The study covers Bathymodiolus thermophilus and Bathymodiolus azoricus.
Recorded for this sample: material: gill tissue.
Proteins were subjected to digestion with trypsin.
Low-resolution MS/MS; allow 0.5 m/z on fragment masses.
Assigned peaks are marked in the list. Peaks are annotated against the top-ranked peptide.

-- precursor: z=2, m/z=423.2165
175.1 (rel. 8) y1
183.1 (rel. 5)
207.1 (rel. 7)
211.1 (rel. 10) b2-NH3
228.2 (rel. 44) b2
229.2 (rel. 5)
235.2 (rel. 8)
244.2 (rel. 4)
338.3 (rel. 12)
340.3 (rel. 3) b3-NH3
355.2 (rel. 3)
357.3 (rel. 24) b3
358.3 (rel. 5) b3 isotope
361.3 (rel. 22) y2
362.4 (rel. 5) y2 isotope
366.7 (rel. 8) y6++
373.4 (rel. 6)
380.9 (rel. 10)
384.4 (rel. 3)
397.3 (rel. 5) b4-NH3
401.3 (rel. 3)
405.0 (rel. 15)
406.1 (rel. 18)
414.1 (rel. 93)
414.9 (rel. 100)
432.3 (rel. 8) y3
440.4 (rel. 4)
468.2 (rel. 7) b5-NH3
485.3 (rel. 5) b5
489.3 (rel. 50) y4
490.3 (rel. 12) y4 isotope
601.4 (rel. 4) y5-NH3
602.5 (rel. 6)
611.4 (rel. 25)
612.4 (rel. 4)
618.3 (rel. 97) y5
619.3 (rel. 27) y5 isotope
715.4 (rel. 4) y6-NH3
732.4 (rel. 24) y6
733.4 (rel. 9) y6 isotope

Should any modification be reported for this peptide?
No.

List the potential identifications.
INEGAWR, 99%

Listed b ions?
b2, b3 and b5.

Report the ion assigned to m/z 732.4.
Identity of m/z 732.4: y6 - the last 6 residues (NEGAWR), charge 1+.